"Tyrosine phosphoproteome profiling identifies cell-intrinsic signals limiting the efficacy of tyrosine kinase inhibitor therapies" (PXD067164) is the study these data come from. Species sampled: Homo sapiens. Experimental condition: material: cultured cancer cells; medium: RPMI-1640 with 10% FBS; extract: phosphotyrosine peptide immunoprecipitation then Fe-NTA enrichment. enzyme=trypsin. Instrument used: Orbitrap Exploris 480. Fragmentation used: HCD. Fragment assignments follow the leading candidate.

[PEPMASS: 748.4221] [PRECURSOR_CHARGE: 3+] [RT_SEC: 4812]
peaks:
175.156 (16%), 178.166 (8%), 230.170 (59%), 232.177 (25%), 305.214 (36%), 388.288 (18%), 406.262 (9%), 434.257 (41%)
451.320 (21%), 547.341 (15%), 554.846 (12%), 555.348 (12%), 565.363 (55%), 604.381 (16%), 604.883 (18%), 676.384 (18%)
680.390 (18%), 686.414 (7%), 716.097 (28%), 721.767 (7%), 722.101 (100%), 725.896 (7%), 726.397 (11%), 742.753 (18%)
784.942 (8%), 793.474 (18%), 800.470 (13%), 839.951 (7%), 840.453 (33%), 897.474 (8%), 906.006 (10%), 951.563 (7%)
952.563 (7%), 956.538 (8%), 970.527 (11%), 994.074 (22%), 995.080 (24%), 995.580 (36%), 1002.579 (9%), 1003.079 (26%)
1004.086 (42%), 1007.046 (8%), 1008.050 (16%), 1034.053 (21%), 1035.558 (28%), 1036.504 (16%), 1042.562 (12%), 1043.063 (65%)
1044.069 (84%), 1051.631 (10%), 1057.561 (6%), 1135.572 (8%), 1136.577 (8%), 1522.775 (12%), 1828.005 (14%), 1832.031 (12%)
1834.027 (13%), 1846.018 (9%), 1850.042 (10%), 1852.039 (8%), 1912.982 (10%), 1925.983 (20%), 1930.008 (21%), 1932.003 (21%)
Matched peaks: 305.214: tag ion; 406.262: a1; 434.257: b1; 451.320: y1; 547.341: b2; 554.846: b4++; 555.348: b4++ M+1; 565.363: y2; 604.381: b5++; 604.883: b5++ M+1; 676.384: b3; 680.390: y3; 725.896: b6++; 726.397: b6++ M+1; 742.753: parent-NH3+++; 793.474: y4; 839.951: b8++; 840.453: y8-NH3++; 1036.504: y5; 1135.572: y6; 1136.577: y6 M+1
Proposed sequence: (+304.21)-EIEK(+304.21)VY(+79.97)LDNK(+304.21)
ID confidence: 0.99
Other contenders: none
Mass error: +0.6 ppm; Intensity explained: 31%; Source protein: Uveal autoantigen with coiled-coil domains and ankyrin repeats (UACA, Q9BZF9); Position in protein: 718-727; Order taken from the database: none